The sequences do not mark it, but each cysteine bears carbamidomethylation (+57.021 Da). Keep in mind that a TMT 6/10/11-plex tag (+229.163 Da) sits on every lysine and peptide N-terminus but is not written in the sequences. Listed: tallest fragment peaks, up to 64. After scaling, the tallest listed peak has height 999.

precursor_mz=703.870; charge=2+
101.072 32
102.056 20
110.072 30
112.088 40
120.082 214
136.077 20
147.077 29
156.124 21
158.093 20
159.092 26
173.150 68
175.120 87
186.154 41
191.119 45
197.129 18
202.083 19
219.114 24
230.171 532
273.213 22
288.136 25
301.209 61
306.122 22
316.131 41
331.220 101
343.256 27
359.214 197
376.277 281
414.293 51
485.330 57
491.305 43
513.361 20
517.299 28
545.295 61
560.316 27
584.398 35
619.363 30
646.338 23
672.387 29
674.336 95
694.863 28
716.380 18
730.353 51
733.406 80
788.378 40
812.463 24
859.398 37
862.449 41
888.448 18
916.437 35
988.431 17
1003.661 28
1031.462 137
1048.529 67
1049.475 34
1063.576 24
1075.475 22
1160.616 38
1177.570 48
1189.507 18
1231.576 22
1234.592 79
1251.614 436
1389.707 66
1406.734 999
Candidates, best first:
1. EWENQDK, probability 0.99
Chemical formula: C56[13C]8H97N13[15N]2O20; Share of listed intensity explained: 59%; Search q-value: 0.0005; Measured neutral mass: 1405.725 Da
Assigned peaks: 101.07 [immonium Q]; 102.06 [immonium E]; 159.09 [immonium W]; 230.17 [whole tag]; 331.22 [a1]; 359.21 [b1]; 376.28 [y1]; 491.31 [y2]; 517.30 [a2]; 545.30 [b2]; 619.36 [y3]; 646.34 [a3]; 674.34 [b3]; 694.86 [precursor-H2O 2+]; 716.38 [y4-NH3]; 733.41 [y4]; 788.38 [b4]; 862.45 [y5]; 888.45 [a5]; 916.44 [b5]; 1031.46 [b6]; 1048.53 [y6]; 1406.73 [precursor]

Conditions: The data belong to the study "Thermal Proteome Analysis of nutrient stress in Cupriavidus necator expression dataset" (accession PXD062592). Sample: Cupriavidus necator H16. Recorded for this sample: strain: H16; material: cells. Protease used: trypsin. Source instrument: Q Exactive. The software merged each recognised isotope cluster into one peak at charge 1.